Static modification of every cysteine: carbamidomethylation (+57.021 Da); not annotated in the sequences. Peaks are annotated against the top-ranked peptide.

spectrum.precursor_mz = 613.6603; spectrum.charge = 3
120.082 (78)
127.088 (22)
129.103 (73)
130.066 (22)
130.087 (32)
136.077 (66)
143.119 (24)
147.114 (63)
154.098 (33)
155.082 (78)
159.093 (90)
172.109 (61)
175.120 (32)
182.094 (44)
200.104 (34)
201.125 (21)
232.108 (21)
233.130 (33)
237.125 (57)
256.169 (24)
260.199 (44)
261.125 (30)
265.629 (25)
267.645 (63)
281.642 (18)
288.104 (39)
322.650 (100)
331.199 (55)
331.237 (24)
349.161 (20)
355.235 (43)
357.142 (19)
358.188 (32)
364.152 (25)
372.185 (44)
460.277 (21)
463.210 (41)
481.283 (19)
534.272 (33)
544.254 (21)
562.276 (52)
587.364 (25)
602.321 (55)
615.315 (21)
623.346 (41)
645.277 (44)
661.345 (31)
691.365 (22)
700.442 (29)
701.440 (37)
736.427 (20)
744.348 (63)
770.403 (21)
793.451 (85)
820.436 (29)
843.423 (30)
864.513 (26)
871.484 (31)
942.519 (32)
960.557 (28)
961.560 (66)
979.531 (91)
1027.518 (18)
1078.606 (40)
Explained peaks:
| m/z | ion |
|---|---|
| 127.088 | int. PG-CO |
| 129.103 | y1-H2O |
| 130.087 | y1-NH3 |
| 136.077 | Y immonium |
| 147.114 | y1 |
| 155.082 | int. PG |
| 159.093 | W immonium |
| 172.109 | a2 |
| 182.094 | b2-H2O |
| 200.104 | b2 |
| 260.199 | y2 |
| 265.629 | b6-H2O++ |
| 322.650 | b7-H2O++ |
| 331.237 | y3 |
| 364.152 | int. YEA |
| 372.185 | b8-H2O++ |
| 460.277 | y4 |
| 463.210 | int. PGGHN |
| 562.276 | int. PGGHNV |
| 623.346 | y5 |
| 645.277 | b7-NH3 |
| 736.427 | y6 |
| 744.348 | b8-NH3 |
| 793.451 | y7 |
| 820.436 | y15++ |
| 843.423 | b9-NH3 |
| 979.531 | y8 |
| 1078.606 | y9 |
Interpretation: QAPGGHNVVWGLYEALK [secure]
PTMs: none
Theoretical neutral mass: 1837.9475 Da
Precursor mass error: +6.3 ppm
Share of listed intensity explained: 54%
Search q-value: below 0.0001
Measured neutral mass: 1837.959 Da

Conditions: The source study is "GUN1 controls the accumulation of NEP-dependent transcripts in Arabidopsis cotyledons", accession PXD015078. Derived from Arabidopsis thaliana. Enzyme used for proteolysis: trypsin. Analysis was carried out on Q Exactive.